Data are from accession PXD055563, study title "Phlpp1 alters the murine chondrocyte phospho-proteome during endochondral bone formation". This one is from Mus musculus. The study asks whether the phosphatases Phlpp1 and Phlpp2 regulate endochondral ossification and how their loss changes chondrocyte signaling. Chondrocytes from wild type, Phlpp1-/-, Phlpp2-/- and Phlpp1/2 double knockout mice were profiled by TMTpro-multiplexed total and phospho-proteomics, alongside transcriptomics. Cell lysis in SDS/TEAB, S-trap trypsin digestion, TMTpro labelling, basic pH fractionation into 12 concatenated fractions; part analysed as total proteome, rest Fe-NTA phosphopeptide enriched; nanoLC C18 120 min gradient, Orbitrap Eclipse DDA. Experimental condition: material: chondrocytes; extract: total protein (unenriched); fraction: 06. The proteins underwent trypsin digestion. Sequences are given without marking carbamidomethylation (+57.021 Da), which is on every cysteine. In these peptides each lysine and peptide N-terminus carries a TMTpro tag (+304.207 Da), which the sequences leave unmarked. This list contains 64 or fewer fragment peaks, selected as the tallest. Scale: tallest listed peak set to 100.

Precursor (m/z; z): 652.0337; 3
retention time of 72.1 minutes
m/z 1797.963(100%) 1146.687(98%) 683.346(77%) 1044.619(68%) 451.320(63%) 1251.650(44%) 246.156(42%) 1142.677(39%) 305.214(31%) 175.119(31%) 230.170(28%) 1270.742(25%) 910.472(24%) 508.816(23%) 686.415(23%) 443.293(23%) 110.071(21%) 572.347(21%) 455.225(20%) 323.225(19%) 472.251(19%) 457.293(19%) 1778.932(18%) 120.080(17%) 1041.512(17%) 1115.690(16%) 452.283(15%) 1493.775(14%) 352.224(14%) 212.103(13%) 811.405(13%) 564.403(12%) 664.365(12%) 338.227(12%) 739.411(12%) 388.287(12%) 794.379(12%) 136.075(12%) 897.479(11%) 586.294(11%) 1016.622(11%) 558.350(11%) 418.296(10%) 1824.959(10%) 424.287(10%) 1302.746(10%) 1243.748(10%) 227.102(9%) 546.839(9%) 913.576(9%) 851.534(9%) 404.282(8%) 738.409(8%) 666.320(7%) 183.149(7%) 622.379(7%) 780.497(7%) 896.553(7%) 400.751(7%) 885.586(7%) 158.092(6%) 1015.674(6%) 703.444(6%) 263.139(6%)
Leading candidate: RLEPLMVQPNPEAR
P(correct): 99%
Mods: only the fixed ones
Molecular formula: C79[13C]7H145N23[15N]2O24S
Protein: Tubby-related protein 3 (Tulp3, O88413)
Organism: Mus musculus
Observed mass: 1953.079 Da
Ions assigned:
m/z 158.092: y1-NH3
m/z 175.119: y1
m/z 246.156: y2
m/z 305.214: intact tag
m/z 352.224: b3(2+)
m/z 400.751: b4(2+)
m/z 455.225: y4-NH3
m/z 457.293: b5(2+)
m/z 472.251: y4
m/z 572.347: b7(2+)
m/z 586.294: y5
m/z 666.320: y6-NH3
m/z 683.346: y6
m/z 686.415: b3-NH3
m/z 703.444: b3
m/z 794.379: y7-NH3
m/z 811.405: y7
m/z 885.586: a5
m/z 896.553: b5-NH3
m/z 910.472: y8
m/z 913.576: b5
m/z 1016.622: a6
m/z 1041.512: y9
m/z 1044.619: b6
m/z 1251.650: y11
m/z 1493.775: y13